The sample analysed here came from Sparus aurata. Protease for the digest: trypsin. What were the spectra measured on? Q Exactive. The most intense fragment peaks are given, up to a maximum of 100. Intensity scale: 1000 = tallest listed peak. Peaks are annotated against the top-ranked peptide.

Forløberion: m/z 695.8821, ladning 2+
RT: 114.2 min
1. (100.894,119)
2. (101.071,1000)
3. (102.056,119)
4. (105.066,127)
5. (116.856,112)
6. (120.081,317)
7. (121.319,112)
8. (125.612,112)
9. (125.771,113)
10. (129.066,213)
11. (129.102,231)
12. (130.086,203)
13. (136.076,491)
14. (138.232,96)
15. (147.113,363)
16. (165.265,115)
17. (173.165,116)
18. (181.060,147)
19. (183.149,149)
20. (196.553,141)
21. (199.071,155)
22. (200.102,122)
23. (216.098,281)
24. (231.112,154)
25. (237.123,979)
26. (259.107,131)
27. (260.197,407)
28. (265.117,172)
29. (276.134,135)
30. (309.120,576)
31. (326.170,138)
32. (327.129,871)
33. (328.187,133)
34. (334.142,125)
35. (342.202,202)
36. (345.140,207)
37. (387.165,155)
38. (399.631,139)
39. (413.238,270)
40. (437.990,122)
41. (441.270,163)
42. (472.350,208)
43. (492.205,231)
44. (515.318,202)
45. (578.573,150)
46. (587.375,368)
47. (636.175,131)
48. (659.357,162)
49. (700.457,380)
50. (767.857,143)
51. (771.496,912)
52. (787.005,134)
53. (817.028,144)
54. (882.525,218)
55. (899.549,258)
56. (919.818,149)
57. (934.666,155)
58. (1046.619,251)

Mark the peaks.
101.071: imm. Q; 771.496: y7; 327.129: b3-H2O; 260.197: y2; 700.457: y6; 587.375: y5; 147.113: y1; 120.081: imm. F; 413.238: int(AIDL); 899.549: y8; 1046.619: y9; 492.205: b4; 129.102: y1-H2O; 882.525: y8-NH3; 472.350: y4; 345.140: b3; 130.086: y1-NH3; 342.202: int(IDL); 441.270: y8-H2O++; 199.071: b2-H2O; 328.187: int(DLV); 102.056: a1

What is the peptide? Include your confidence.
* ESQFQAIDLVIK (confidence 0.99)

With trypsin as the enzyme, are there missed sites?
No.

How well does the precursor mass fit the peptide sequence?
The error is -0.5 ppm, given a calculated m/z of 695.8825.